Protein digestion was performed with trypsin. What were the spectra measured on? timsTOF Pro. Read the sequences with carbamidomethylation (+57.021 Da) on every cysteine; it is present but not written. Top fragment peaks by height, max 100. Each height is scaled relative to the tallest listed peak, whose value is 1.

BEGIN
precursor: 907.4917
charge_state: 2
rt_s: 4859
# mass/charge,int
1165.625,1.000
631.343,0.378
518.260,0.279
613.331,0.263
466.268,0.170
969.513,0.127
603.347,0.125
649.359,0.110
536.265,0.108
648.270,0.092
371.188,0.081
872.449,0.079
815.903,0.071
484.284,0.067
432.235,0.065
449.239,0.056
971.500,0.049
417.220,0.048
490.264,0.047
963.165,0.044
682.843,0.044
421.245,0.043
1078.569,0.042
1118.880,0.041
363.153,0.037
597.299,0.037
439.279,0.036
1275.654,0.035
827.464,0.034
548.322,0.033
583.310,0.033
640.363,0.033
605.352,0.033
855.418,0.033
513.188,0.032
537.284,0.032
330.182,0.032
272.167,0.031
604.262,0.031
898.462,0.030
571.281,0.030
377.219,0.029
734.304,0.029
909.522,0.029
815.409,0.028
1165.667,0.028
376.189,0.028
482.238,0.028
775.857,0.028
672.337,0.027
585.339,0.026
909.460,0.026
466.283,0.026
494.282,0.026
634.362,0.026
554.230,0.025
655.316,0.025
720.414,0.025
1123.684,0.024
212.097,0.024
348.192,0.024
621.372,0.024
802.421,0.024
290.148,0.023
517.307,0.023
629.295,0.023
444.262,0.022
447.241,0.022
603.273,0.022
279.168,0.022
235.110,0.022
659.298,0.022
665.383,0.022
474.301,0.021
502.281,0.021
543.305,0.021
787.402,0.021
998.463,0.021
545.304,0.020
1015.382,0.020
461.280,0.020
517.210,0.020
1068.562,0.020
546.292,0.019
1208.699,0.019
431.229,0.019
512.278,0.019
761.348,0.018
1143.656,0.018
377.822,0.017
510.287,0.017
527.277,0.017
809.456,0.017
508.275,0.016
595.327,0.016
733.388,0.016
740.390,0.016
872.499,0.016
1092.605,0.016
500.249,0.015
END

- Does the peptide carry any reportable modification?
  No reportable modification.

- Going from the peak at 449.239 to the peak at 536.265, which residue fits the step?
  For a gap of 87.026, the match is serine (S), with residue mass 87.032.

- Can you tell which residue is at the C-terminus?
  The residue is lysine (K).

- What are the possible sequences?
  TSIFSIPVPSITYNFK [secure]

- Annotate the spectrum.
  - 571.281: y4
- 672.337: y5
- 872.449: y7
- 969.513: y8
- 1068.562: y9
- 1165.625: y10
- 583.310: y10++
- 449.239: b4
- 536.265: b5
- 649.359: b6
- 655.316: y5-NH3
- 855.418: y7-NH3
- 431.229: b4-H2O
- 518.260: b5-H2O
- 631.343: b6-H2O
- 827.464: b8-H2O
- 421.245: a4
- 508.275: a5
- 235.110: FS internal
- 330.182: SIF-H2O internal
- 348.192: SIF internal

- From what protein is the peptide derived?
  TonB-dependent Receptor Plug Domain (SAMN05444388_101504, A0A1M5GPF1), residues 912 to 927.